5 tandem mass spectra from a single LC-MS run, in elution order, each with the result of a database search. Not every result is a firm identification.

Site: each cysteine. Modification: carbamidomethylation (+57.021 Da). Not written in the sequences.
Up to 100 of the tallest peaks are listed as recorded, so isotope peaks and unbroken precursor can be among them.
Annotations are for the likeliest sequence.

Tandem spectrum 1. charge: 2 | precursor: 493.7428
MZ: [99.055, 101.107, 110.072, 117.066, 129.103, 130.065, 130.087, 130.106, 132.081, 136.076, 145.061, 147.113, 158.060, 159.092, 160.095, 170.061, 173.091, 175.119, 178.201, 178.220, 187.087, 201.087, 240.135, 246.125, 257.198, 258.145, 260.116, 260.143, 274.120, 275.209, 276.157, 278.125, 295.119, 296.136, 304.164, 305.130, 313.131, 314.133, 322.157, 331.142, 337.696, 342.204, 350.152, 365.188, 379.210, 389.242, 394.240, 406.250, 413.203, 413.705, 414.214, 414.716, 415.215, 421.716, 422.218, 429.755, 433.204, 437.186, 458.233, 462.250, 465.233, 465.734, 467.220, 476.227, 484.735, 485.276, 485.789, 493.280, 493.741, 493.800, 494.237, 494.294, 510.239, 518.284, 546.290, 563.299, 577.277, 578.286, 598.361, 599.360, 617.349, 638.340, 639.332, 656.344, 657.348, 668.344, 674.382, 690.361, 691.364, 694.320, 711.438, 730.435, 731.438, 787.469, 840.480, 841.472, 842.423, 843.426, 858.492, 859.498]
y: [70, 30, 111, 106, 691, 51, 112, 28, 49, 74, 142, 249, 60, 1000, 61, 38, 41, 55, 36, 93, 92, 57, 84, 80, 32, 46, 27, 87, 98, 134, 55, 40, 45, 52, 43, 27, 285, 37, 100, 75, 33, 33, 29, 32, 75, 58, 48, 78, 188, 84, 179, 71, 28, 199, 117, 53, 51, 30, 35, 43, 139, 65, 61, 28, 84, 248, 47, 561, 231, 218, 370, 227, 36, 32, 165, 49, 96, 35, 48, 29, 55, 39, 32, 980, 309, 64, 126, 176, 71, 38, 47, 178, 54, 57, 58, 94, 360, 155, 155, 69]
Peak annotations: 147.113 y1 +K, 275.209 y2 +K, 406.250 y3 +M, 656.344 y5 +YS, 842.423 y6 +W, 421.716 y6++, 465.233 y7++ +S, 145.061 b2 +GS, 331.142 b3 +W, 129.103 y1-H2O, 130.087 y1-NH3, 257.198 y2-H2O, 638.340 y5-H2O, 413.203 y6-NH3++, 313.131 b3-H2O, 117.066 a2, 484.735 precursor-H2O++, 493.741 precursor++, 246.125 internal SW-CO, 260.143 internal MK, 274.120 internal SW, 322.157 internal WY-CO, 350.152 internal WY, 437.186 internal SWY, 510.239 internal YSMK, 101.107 imm(K), 136.076 imm(Y), 159.092 imm(W), 130.106 y1-H2O isotope, 160.095 imm(W) isotope, 314.133 b3-H2O isotope, 413.705 y6-NH3++ isotope, 422.218 y6++ isotope, 465.734 y7++ isotope, 657.348 y5 isotope, 843.426 y6 isotope
Top hit: GSWYSMKK
Estimated confidence: 0.85
Competing matches: something else 0.15
PTMs: none
Intensity explained: 55%
Probably co-isolated: EALKLEER (2+), giving 175.119 y1, 201.087 b2, 304.164 y2, 433.204 y3, 546.290 y4, 674.382 y5, 787.469 y6

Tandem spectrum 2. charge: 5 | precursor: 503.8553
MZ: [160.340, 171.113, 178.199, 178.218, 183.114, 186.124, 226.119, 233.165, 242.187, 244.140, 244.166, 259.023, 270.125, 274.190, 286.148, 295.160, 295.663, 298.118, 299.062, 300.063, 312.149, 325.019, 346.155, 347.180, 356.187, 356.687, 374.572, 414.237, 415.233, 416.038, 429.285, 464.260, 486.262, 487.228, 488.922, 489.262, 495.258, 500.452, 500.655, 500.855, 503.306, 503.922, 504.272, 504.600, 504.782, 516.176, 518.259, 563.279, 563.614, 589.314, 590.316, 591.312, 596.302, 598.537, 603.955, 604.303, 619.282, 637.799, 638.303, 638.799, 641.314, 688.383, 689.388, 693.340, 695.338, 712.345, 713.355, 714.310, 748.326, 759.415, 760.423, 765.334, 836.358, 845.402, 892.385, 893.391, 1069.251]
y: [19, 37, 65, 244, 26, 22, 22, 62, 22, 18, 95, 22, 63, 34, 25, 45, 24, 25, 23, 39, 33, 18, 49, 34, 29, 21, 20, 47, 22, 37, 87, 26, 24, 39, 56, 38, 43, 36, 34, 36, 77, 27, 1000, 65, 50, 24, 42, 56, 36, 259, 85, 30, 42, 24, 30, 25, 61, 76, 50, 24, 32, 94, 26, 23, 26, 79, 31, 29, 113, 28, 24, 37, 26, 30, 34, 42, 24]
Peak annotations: 244.166 y2 +PK, 429.285 y4 +GK, 589.314 y5 +C, 295.160 y5++, 688.383 y6 +V, 759.415 y7 +A, 637.799 y11++, 563.279 y15+++, 596.302 y16+++ +V, 298.118 b2-NH3, 712.345 b6-NH3, 356.187 b6-H2O++, 500.452 precursor-NH3^5, 346.155 internal CGK, 414.237 internal GDKL, 415.233 internal TNKA, 516.176 internal PECE, 295.663 y5++ isotope, 356.687 b6-H2O++ isotope, 500.655 precursor-NH3^5 isotope, 500.855 precursor-NH3^5 2nd isotope, 563.614 y15+++ isotope, 590.316 y5 isotope, 638.303 y11++ isotope, 638.799 y11++ 2nd isotope, 689.388 y6 isotope, 760.423 y7 isotope
Top hit: QWTNKAVGDKLPECEAVCGKPK
Estimated confidence: 0.90
PTMs: only the fixed ones
Intensity explained: 33%

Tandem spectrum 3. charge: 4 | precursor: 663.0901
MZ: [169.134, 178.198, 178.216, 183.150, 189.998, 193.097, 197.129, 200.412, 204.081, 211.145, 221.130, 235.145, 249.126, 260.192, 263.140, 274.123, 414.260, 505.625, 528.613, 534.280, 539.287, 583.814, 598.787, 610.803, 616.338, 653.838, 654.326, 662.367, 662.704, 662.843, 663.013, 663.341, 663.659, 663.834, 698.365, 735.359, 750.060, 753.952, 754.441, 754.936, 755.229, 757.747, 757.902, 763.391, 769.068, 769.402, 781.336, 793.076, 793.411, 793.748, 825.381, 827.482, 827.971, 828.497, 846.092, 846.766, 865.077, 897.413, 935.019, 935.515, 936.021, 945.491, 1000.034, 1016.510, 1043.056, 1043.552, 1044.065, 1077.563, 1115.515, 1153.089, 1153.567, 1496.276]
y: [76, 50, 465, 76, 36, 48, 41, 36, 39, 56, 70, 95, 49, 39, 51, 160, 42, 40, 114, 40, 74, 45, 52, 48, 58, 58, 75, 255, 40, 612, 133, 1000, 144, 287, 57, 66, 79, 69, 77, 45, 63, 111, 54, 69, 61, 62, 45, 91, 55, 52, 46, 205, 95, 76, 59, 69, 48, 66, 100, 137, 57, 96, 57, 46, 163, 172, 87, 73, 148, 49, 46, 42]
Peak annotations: no assignments
Top hit: none found

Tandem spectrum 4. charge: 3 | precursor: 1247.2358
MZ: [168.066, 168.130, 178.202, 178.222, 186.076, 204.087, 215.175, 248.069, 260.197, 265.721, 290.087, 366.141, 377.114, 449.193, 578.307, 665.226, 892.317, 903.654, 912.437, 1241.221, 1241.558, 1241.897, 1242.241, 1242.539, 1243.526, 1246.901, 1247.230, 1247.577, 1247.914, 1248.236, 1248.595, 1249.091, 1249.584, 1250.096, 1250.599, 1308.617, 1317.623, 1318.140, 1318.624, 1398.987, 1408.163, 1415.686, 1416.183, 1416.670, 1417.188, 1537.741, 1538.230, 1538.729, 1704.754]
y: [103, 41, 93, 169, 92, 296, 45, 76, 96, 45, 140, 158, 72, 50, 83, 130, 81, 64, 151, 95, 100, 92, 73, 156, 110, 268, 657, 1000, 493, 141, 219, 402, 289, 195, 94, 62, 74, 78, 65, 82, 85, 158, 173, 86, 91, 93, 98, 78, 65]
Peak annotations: no assignments
Top hit: unknown

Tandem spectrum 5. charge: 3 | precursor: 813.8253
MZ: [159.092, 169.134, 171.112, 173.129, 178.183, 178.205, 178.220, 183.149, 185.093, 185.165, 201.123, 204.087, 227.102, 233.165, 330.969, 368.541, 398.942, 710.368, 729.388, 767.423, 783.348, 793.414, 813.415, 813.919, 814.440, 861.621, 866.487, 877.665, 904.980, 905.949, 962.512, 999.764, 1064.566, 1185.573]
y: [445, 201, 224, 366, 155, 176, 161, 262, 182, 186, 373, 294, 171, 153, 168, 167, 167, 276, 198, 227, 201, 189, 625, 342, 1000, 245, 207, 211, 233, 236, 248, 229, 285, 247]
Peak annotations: no assignments
Top hit: unassigned

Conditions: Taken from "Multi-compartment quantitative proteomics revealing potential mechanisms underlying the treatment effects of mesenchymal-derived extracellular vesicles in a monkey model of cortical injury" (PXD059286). The sample material stems from Macaca mulatta. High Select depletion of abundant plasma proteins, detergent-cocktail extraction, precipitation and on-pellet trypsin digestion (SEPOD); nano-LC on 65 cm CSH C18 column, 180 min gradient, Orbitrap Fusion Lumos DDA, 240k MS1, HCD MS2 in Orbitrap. Sample conditions: material: depleted plasma; health: cortical injury of primary motor cortex; time: 14 days after injury (before second infusion). Proteins were subjected to digestion with trypsin. The peptide ions were fragmented by HCD; the mass spectrometer was Orbitrap Fusion Lumos.